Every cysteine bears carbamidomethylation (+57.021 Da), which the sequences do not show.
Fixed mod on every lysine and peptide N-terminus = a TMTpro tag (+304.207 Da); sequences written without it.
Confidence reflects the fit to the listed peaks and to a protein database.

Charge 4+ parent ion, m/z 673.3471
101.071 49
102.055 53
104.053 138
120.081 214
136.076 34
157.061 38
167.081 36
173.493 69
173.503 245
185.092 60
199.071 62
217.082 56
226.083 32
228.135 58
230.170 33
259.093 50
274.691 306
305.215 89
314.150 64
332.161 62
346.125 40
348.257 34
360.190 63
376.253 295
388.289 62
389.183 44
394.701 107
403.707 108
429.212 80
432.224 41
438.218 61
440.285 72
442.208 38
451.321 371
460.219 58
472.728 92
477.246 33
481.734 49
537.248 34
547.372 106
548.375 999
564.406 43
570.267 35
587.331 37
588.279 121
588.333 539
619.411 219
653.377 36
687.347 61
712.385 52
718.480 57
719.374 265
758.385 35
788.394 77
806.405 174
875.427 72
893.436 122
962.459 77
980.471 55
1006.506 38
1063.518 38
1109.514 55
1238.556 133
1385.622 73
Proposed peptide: APDMSSSEEFPSFGAQVAPK, 0.99
PTMs: only the fixed ones
Elemental formula: C107[13C]14H186N24[15N]4O38S
Calculated mass: 2689.3555 Da
Share of listed intensity explained: 75%
Cleavages seen: 13 of 19
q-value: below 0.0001
Protein match: Vigilin (Hdlbp, Q8VDJ3)
Precursor neutral mass: 2689.359 Da
Stretches of unproven order: P2-D3, P11-Q16
Fragment matches:
m/z 548.375: y2
m/z 588.333: b3
m/z 451.321: y1
m/z 274.691: y2++
m/z 376.253: b1
m/z 719.374: b4
m/z 619.411: y3
m/z 120.081: imm. F
m/z 806.405: b5
m/z 104.053: imm. M
m/z 1238.556: b9
m/z 893.436: b6
m/z 588.279: internal PSFGAQ
m/z 305.215: tag ion
m/z 788.394: b5-H2O
m/z 962.459: b7-H2O
m/z 1385.622: b10
m/z 875.427: b6-H2O
m/z 314.150: internal FPS-H2O
m/z 332.161: internal FPS
m/z 199.071: internal SE-H2O
m/z 185.092: internal PS
m/z 460.219: internal PSFGA
m/z 228.135: internal QV
m/z 718.480: y4
m/z 217.082: internal SE
m/z 1109.514: b8
m/z 980.471: b7
m/z 102.055: imm. E
m/z 259.093: internal EE
m/z 101.071: imm. Q
m/z 389.183: internal PSFG
m/z 346.125: internal SEE
m/z 167.081: internal PS-H2O
m/z 653.377: y10++
m/z 348.257: a1

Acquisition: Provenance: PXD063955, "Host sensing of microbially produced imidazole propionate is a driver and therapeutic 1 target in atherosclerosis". The sample was sourced from Mus musculus. Digested with trypsin. The spectra come from Orbitrap Fusion, and fragmentation was by HCD.